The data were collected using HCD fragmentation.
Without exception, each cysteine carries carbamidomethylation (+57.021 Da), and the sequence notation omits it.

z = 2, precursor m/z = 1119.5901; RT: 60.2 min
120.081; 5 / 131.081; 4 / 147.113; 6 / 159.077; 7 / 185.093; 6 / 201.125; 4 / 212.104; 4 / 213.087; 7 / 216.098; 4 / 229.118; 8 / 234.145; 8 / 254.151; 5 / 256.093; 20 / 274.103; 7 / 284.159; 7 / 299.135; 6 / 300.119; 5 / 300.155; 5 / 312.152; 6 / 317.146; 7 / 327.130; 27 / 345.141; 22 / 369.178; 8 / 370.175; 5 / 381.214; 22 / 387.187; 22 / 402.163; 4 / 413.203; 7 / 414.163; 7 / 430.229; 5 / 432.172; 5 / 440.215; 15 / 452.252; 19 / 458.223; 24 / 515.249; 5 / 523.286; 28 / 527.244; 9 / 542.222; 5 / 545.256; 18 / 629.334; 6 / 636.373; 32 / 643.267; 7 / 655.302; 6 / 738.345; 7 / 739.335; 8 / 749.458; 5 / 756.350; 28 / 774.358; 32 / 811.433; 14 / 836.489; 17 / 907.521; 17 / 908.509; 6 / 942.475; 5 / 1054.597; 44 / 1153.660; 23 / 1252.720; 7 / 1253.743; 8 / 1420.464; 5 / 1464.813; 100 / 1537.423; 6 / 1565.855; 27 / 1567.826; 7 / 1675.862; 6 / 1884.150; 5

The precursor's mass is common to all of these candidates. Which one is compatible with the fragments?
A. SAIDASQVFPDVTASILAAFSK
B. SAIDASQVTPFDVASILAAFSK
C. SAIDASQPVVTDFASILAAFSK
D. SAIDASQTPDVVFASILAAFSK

D, peptide SAIDASQTPDVVFASILAAFSK.

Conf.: near certain
Fragment annotation: 147.113 = y(1); 234.145 = y(2); 381.214 = y(3); 452.252 = y(4); 523.286 = y(5); 636.373 = y(6); 749.458 = y(7); 836.489 = y(8); 907.521 = y(9); 1054.597 = y(10); 1153.660 = y(11); 1252.720 = y(12); 1464.813 = y(14); 1565.855 = y(15); 159.077 = b(2); 387.187 = b(4); 458.223 = b(5); 545.256 = b(6); 774.358 = b(8); 254.151 = b(3)-H2O; 369.178 = b(4)-H2O; 440.215 = b(5)-H2O; 527.244 = b(6)-H2O; 655.302 = b(7)-H2O; 756.350 = b(8)-H2O; 131.081 = a(2); 430.229 = a(5); 185.093 = internal PD-CO; 201.125 = internal SI; 213.087 = internal PD; 216.098 = internal SQ; 229.118 = internal ID; 256.093 = internal DAS-H2O; 274.103 = internal DAS; 299.135 = internal SQT-H2O; 300.155 = internal AID; 317.146 = internal SQT; 402.163 = internal DASQ; 413.203 = internal TPDV; 629.334 = internal PDVVFA; 120.081 = Imm-F